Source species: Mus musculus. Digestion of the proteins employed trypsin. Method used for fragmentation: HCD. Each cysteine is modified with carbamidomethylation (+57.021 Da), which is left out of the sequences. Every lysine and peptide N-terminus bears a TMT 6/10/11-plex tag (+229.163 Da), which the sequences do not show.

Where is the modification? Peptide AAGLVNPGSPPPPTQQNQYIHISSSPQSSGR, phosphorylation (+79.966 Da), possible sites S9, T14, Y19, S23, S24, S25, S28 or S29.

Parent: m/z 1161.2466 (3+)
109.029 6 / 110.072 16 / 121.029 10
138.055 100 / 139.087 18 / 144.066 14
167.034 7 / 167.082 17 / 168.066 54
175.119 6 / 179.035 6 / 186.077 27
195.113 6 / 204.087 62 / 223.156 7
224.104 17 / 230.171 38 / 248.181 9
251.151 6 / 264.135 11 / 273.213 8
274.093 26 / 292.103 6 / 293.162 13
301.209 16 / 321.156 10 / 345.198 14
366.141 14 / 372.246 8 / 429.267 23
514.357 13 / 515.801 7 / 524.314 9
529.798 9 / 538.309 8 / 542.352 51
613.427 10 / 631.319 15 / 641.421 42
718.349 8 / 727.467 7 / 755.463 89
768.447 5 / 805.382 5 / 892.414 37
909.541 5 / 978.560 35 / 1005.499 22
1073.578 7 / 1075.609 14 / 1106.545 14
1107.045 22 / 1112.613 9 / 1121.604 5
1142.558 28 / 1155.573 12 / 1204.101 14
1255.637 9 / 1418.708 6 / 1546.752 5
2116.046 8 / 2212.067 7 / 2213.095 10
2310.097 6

The site is S9, and the peptide is written AAGLVNPGS(+79.97)PPPPTQQNQYIHISSSPQSSGR. Ion evidence (y20++ at 1106.545 and y20 at 2212.067) fits S9, not T14. Looking at y20++ at 1106.545, y13 at 1418.708 and y20 at 2212.067, the match is with S9, not with Y19. The site that agrees with y9 at 892.414, y10 at 1005.499 and y11 at 1142.558 is S9 and not S23.

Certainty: 0.99
Peak labels:
175.119  y1
631.319  y6
718.349  y7
805.382  y8
892.414  y9
1005.499  y10
1142.558  y11
1255.637  y12
1418.708  y13
1546.752  y14
2212.067  y20
1106.545  y20++
301.209  b1
372.246  b2
429.267  b3
542.352  b4
641.421  b5
755.463  b6
909.541  b8
978.560  b9-H3PO4
1075.609  b10-H3PO4
273.213  a1
514.357  a4
613.427  a5
727.467  a6
1155.573  precursor-NH3+++
195.113  int PP
223.156  int IH-CO
251.151  int IH
110.072  imm H
230.171  whole tag
1107.045  y20++ isotope